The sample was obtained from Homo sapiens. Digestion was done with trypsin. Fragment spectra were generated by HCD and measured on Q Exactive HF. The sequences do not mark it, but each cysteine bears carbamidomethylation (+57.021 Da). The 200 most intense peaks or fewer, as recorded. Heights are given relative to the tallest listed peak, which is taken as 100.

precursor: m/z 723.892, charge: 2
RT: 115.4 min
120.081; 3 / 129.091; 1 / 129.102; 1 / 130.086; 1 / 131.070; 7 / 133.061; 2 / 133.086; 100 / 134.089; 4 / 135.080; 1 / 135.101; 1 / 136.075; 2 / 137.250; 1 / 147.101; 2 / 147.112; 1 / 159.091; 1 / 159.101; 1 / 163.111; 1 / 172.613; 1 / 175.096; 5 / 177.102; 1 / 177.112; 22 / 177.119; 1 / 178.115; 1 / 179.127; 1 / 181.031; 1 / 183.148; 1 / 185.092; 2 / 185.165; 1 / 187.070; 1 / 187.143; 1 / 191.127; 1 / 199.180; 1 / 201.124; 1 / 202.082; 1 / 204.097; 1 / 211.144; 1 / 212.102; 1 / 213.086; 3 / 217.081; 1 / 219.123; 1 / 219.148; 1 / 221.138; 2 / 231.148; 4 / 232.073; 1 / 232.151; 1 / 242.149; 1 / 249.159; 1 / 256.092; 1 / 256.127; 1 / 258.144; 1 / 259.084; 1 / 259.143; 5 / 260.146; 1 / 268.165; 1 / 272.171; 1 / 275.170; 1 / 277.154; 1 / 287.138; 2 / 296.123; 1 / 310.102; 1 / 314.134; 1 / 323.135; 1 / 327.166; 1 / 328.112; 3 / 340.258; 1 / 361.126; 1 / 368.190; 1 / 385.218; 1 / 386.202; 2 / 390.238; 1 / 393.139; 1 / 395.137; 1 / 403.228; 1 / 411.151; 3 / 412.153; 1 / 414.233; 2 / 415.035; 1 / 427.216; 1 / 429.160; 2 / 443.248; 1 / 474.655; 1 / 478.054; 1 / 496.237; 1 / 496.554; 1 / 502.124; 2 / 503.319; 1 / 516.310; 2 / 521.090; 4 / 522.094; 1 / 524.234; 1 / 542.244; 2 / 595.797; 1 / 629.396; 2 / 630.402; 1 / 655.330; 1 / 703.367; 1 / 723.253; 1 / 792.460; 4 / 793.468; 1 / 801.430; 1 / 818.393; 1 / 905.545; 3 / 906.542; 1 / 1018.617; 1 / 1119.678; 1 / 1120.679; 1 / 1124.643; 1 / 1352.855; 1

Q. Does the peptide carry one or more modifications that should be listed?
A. The answer is no.

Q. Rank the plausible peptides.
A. DPDTLLYLLQQK 99%

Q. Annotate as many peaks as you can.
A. 129.102 y1-H2O, 130.086 y1-NH3, 136.075 Y immonium, 147.112 y1, 185.092 a2, 213.086 b2, 258.144 y2-NH3, 275.170 y2, 310.102 b3-H2O, 328.112 b3, 385.218 y3-H2O, 386.202 y3-NH3, 403.228 y3, 411.151 b4-H2O, 412.153 b4-H2O 13C, 429.160 b4, 516.310 y4, 524.234 b5-H2O, 542.244 b5, 629.396 y5, 630.402 y5 13C, 655.330 b6, 792.460 y6, 793.468 y6 13C, 818.393 b7, 905.545 y7, 906.542 y7 13C, 1018.617 y8, 1119.678 y9, 1120.679 y9 13C

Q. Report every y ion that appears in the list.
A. y1, y2, y3, y4, y5, y6, y7, y8 and y9.

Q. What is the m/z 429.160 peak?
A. m/z: 429.160 | Ion: b4 | Description: the first 4 residues (DPDT), charge 1+